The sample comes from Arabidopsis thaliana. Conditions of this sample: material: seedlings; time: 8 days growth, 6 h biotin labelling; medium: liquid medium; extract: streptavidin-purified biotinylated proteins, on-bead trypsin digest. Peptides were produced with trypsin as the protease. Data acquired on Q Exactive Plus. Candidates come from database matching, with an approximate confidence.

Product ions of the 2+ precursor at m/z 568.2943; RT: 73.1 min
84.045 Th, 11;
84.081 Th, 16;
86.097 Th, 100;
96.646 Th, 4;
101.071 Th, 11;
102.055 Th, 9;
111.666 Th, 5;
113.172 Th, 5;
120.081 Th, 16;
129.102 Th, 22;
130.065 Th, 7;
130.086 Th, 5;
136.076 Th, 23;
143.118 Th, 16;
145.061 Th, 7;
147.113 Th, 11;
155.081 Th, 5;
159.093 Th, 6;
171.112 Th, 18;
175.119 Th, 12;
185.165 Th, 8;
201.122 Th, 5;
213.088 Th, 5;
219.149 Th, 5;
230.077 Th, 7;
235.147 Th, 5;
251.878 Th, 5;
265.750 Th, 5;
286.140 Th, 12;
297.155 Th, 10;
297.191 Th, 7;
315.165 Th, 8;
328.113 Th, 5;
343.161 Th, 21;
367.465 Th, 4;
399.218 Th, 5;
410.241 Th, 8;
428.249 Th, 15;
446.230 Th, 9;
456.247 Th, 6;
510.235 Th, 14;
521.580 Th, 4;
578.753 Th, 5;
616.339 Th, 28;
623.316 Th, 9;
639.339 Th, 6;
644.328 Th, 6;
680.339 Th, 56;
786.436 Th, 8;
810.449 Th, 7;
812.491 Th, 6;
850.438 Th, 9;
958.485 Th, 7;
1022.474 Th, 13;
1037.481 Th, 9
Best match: LGDGLGLTM[Oxidation]SR
How sure: 99%
Mods: oxidation on M9
Formula: C46H82N14O17S
Precursor mass error: +3.3 ppm
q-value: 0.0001
Observed mass: 1134.574 Da
Stretches of unproven order: L1-G2, T8-S10
Peak annotations: 86.097: immonium L/I, 680.339: y6, 616.339: y6-CH4SO, 343.161: b4, 171.112: b2, 143.118: a2, 428.249: a5, 510.235: y4, 286.140: b3, 175.119: y1, 850.438: y8, 623.316: y5, 315.165: a4, 230.077: GDG internal, 456.247: b5